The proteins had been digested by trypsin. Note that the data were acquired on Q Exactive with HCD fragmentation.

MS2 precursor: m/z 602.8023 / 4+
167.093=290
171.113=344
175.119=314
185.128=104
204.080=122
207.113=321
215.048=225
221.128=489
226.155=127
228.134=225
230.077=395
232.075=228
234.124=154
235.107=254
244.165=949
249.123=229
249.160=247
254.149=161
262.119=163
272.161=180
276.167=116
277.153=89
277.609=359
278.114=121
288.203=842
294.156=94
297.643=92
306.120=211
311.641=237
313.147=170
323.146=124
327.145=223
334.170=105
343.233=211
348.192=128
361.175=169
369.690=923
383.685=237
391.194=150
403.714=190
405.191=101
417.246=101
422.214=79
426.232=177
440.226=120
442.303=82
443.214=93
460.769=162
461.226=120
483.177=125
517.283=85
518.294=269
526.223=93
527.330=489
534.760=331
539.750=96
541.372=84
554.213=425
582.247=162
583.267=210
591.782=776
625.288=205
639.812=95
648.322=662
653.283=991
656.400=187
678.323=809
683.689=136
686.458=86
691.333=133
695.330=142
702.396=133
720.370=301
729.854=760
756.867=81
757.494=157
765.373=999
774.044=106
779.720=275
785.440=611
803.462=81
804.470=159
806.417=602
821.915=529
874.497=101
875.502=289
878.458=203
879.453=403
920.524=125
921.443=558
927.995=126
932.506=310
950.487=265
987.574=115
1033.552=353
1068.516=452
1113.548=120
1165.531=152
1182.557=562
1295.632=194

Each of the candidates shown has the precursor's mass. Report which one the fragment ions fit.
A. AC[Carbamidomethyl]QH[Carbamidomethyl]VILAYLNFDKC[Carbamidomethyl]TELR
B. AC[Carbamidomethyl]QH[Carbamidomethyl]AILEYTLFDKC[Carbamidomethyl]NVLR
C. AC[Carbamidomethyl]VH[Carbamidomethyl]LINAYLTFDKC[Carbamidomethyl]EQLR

Selected: A, AC[Carbamidomethyl]QH[Carbamidomethyl]VILAYLNFDKC[Carbamidomethyl]TELR. Tally of matched b and y ions: 32 for A, 8 for B and 4 for C.

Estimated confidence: probable, 85%
Ions assigned: {"765.37": "y12++", "653.28": "b5+", "288.20": "y2+", "678.32": "y5+", "591.78": "y9++", "729.85": "y11++", "648.32": "y10++", "806.42": "y6+", "1182.56": "y9+", "921.44": "y7+", "821.92": "y13++", "1068.52": "y8+", "554.21": "b4+", "879.45": "b7+", "277.61": "b4++", "534.76": "y8++", "207.11": "internal AY-CO", "175.12": "y1+", "779.72": "y18+++", "518.29": "y4+", "950.49": "b8+", "235.11": "internal AY", "249.16": "internal YL-CO", "383.69": "b6++", "232.08": "b2+", "228.13": "internal LN", "327.15": "b5++", "583.27": "y9-NH3++", "625.29": "a5+", "878.46": "y14++", "1295.63": "y10+", "403.71": "y6++", "262.12": "internal NF", "582.25": "internal C[Carbamidomethyl]QH[Carbamidomethyl]V", "234.12": "internal NF-CO", "1165.53": "y9-NH3+", "391.19": "internal YLN", "683.69": "y16+++", "348.19": "internal LAY", "928.00": "y15++", "483.18": "internal C[Carbamidomethyl]QH[Carbamidomethyl]", "323.15": "internal QH[Carbamidomethyl]", "204.08": "a2+", "461.23": "y7++", "1113.55": "b9+", "440.23": "b7++", "185.13": "internal LA", "417.25": "y3+", "639.81": "y10-NH3++", "294.16": "internal H[Carbamidomethyl]V", "277.15": "internal YL", "756.87": "y12-NH3++", "422.21": "internal QH[Carbamidomethyl]V"}